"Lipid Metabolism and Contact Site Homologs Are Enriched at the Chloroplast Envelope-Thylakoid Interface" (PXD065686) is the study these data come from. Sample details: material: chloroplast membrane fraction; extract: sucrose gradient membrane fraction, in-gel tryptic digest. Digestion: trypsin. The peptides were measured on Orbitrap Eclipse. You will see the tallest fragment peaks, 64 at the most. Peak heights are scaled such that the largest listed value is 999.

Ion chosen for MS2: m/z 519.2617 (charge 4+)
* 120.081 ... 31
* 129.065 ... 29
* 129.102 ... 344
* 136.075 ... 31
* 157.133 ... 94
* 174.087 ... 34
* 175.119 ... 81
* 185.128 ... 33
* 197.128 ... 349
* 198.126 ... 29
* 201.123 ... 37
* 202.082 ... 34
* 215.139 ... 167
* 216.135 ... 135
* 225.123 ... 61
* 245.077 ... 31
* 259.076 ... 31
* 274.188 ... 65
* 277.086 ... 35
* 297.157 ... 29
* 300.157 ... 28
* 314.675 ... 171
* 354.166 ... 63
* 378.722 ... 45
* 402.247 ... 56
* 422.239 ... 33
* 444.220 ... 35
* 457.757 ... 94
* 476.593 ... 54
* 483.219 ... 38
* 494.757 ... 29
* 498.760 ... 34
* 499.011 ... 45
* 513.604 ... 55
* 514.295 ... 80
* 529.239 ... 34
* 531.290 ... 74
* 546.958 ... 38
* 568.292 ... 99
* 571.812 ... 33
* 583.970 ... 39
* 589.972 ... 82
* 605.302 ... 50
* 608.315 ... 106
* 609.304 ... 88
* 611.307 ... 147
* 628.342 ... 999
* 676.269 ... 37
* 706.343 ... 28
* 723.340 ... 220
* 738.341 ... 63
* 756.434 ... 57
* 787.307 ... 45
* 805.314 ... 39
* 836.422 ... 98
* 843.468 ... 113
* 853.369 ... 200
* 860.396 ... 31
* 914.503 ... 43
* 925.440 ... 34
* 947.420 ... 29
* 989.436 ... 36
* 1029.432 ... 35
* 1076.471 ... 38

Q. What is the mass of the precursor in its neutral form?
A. Computed: 2073.018 Da. Method: (m/z − 1.00728) × 4.

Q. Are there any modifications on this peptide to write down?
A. Yes; oxidation on M4.

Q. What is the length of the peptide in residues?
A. It contains 17 residues.

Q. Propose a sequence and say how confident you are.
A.
1. ELEM(+15.99)QREDLASKPENIR [very strong, 99%]

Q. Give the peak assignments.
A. y1 at 175.119; int SK-H2O at 198.126; a2 at 215.139; int SK at 216.135; b2-H2O at 225.123; int ED at 245.077; int EM(+15.99)-H2O at 259.076; int EM(+15.99) at 277.086; y5++ at 314.675; b3-H2O at 354.166; y6++ at 378.722; y3 at 402.247; y7++ at 422.239; y8++ at 457.757; y12+++ at 476.593; y9++ at 514.295; int QRED at 529.239; y4 at 531.290; y14+++ at 568.292; y10++ at 571.812; y15+++ at 611.307; y5 at 628.342; y6 at 756.434; y7 at 843.468; y8 at 914.503; b8-H2O at 1029.432
Likely also present: ALDEGYDVR/2 at m/z 519.25, with b2 at 185.128; y2 at 274.188; b3 at 300.157; y5 at 609.304; y6 at 738.341; y7 at 853.369